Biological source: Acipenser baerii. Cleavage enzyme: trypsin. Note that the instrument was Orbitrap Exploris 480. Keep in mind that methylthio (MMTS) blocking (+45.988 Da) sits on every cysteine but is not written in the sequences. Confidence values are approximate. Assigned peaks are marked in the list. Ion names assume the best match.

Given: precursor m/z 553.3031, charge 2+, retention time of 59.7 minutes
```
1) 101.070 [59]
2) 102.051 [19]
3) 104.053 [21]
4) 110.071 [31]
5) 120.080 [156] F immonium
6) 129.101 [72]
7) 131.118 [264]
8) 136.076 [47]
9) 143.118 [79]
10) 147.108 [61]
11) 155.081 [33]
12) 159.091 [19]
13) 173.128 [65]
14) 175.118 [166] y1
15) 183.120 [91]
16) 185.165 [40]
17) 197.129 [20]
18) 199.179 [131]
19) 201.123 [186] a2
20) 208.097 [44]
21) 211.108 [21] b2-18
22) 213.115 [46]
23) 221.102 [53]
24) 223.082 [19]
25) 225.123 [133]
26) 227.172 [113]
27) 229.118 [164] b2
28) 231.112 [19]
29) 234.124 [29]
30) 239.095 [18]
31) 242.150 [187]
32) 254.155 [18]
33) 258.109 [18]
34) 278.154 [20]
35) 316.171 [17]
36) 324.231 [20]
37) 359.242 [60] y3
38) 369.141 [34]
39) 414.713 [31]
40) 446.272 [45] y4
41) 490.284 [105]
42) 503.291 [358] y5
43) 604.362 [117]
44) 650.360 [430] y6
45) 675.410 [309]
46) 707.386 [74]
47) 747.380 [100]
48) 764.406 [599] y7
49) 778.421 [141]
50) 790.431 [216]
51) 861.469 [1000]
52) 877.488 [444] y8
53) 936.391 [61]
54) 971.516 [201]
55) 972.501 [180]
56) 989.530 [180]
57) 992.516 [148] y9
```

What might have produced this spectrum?
LDINFGSLAR - 99%